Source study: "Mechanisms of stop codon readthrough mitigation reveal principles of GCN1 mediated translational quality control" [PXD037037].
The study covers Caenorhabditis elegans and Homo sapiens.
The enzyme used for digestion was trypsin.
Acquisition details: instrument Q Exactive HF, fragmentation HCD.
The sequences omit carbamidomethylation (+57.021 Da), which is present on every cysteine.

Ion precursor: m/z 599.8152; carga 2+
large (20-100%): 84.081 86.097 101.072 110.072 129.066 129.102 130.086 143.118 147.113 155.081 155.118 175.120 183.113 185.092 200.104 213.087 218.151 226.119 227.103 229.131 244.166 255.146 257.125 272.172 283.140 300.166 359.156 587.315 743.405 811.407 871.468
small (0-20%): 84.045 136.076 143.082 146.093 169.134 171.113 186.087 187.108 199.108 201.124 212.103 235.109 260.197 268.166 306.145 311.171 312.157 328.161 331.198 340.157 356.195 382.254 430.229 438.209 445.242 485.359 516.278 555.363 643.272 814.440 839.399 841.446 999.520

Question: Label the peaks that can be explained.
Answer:
- 129.102: y1-H2O
- 84.081: immonium K-NH3
- 147.113: y1
- 871.468: y10
- 129.066: b2
- 743.405: y8
- 257.125: b4
- 587.315: y6
- 130.086: y1-NH3
- 200.104: b3
- 101.072: a2
- 300.166: a5
- 244.166: y2
- 229.131: a4
- 356.195: VAAN internal
- 186.087: GAG internal
- 328.161: b5
- 331.198: y3
- 814.440: y9
- 516.278: y5
- 445.242: y4
- 438.209: b7-H2O
- 999.520: y12

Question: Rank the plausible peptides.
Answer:
1. GAAGAGAGVAANSPK 0.99

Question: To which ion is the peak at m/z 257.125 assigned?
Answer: The peak at m/z 257.125 is b4: the first 4 residues (GAAG), charge 1+.

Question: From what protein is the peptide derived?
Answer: Uncharacterized protein (CELE_F36H12.4, O76717, Caenorhabditis elegans), residues 28 to 42.

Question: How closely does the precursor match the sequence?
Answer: Calculated m/z: 599.8124; error: +4.7 ppm.